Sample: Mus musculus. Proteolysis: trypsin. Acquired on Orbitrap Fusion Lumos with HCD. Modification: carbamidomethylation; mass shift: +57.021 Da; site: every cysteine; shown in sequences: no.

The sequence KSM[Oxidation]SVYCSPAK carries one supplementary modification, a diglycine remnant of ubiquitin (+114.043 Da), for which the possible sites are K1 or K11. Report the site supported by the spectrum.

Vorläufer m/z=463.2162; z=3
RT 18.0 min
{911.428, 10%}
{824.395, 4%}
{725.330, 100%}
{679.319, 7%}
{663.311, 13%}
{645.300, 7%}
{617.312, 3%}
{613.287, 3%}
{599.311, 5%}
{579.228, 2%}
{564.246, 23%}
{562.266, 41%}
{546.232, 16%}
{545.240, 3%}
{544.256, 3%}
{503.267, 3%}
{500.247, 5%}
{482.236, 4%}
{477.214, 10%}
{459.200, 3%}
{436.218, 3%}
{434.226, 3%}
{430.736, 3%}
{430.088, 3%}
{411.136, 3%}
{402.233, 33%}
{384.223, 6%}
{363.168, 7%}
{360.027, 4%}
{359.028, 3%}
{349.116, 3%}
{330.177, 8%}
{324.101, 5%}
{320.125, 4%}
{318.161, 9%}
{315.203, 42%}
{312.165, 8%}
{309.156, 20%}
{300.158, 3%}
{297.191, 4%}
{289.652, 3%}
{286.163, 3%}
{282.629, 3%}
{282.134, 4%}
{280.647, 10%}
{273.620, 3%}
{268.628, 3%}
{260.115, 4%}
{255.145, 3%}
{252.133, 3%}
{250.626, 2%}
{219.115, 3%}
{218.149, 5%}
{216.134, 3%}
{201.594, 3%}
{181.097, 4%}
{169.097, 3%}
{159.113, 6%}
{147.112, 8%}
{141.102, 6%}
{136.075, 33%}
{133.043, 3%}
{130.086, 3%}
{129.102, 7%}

The ion evidence from y3 at 315.203, y5 at 562.266 and y6 at 725.330 matches a modified K1 and not a modification on K11. The modification is on K1: K[GG]SM[Oxidation]SVYCSPAK.

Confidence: near certain, 99%
Assignments:
129.102 y1-18
130.086 y1-17
133.043 C(cam) immonium
136.075 Y immonium
141.102 int PA-28
147.112 y1
169.097 int PA
218.149 y2
273.620 b4-18(2+)
282.629 b4(2+)
297.191 y3-18
312.165 b2-18
315.203 y3
324.101 int YC
330.177 b2
363.168 y6(2+)
384.223 y4-18
402.233 y4
411.136 int YCS
459.200 b3-18
477.214 b3
500.247 b4-64
544.256 y5-18
545.240 y5-17
546.232 b4-18
562.266 y5
564.246 b4
599.311 b5-64
645.300 b5-18
663.311 b5
725.330 y6
824.395 y7
911.428 y8